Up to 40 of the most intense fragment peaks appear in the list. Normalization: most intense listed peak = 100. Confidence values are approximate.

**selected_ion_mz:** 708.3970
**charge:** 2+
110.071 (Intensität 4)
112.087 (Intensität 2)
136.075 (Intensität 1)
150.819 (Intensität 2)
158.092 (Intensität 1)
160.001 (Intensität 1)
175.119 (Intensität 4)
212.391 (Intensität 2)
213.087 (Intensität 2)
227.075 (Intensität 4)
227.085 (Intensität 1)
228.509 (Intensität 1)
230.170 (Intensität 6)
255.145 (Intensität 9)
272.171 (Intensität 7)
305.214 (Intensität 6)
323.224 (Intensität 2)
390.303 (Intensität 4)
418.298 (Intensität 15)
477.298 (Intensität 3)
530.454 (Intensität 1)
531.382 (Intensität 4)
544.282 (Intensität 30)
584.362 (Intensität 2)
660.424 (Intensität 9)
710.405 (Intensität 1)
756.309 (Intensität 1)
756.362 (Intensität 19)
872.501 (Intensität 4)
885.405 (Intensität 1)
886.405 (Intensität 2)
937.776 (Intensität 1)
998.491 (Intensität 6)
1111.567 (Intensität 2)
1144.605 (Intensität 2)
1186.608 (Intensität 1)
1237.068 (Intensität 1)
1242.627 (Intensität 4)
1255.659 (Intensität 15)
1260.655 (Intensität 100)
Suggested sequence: (+304.21)-LIEPDASNPR
Confidence in the match: confident, 99%
Monoisotopic mass: 1414.7741 Da
Intensity explained: 44%
Bond coverage: 6 of 9
Measured neutral mass: 1414.779 Da
Stretches of unproven order: P4-D5, A6-N8
Peaks accounted for:
175.119,y1
272.171,y2
544.282,y5
756.362,y7
885.405,y8
998.491,y9
418.298,b1
531.382,b2
660.424,b3
872.501,b5
1144.605,b8
158.092,y1-NH3
255.145,y2-NH3
390.303,a1
213.087,PD internal
112.087,Imm-R-NH3
305.214,tag ion

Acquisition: The proteins underwent trypsin digestion. The data come from Orbitrap Exploris 480. The peak lists were processed by MaxQuant, which moves fragments of known charge to their 1+ m/z.